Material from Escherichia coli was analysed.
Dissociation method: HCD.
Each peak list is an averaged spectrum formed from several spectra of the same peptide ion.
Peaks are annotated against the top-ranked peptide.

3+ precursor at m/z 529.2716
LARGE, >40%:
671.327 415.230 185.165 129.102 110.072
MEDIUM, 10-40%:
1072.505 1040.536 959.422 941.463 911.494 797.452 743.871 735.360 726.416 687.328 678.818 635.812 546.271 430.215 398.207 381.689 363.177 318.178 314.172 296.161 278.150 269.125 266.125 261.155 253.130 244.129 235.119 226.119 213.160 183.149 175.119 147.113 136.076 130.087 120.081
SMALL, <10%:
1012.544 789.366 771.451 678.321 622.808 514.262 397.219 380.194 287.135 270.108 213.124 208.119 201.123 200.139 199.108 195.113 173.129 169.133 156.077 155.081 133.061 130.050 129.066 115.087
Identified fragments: y1+ +K 147.113, y2+ +N 261.155, y3+ +G 318.178, y4+ +P 415.230, y4++ 208.119, y5+ +M 546.271, y11++ 622.808, y12++ +E 687.328, y13++ +I 743.871, b2+ +VI 213.160, b6+ 726.416, b7+ +A 797.452, b8+ +N 911.494, b9+ +E 1040.536, y1-H2O+ 129.102, y1-NH3+ 130.087, y2-NH3+ 244.129, y4-H2O+ 397.219, y4-NH3+ 398.207, y12-H2O++ 678.321, y12-NH3++ 678.818, y13-NH3++ 735.360, a2+ 185.165, a9+ 1012.544, PG internal 155.081, PGN internal 269.125, ERVE internal 514.262
Peptide: VIERVEANEMPGNK
Chance of being right: 99%
Alternatives: n/a
Elemental formula: C66H112N20O23S
Organism: Escherichia coli
Order not shown by the fragments: R4-E6